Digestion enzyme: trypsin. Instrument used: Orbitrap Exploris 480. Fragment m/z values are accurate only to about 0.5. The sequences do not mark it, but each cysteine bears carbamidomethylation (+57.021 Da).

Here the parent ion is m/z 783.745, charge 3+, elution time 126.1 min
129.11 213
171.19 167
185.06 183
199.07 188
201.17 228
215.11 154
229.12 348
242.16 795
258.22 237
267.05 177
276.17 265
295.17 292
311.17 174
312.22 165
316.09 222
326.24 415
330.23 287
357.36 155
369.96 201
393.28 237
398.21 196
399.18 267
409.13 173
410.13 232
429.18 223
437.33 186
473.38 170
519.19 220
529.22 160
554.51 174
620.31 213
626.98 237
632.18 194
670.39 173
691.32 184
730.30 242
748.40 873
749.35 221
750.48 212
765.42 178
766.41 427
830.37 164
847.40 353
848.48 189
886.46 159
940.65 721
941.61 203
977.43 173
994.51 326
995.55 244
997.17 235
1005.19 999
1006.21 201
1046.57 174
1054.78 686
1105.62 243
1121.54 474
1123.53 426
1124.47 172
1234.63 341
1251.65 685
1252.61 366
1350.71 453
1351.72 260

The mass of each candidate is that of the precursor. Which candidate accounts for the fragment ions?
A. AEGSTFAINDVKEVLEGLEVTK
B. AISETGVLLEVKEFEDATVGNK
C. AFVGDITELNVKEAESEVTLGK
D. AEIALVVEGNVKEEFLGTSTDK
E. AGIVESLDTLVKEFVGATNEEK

E. Looking at matched b and y ions, we get 7 for A, 2 for B, 0 for C, 4 for D and 18 for E.

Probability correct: 99%
Annotation: 129.11 -> b2 | 242.16 -> b3 | 258.22 -> y2-H2O | 276.17 -> y2 | 519.19 -> y4 | 620.31 -> y5 | 670.39 -> b7 | 691.32 -> y6 | 730.30 -> y7-H2O | 748.40 -> y7 | 749.35 -> y7 isotope | 830.37 -> y8-NH3 or b16++ | 847.40 -> y8 | 848.48 -> y8 isotope | 886.46 -> b9 | 940.65 -> y17++ | 977.43 -> y9-NH3 | 994.51 -> y9 | 995.55 -> y9 isotope | 1005.19 -> y18++ | 1054.78 -> y19++ | 1105.62 -> y10-H2O | 1123.53 -> y10 | 1124.47 -> y10 isotope | 1251.65 -> y11 | 1252.61 -> y11 isotope | 1350.71 -> y12 | 1351.72 -> y12 isotope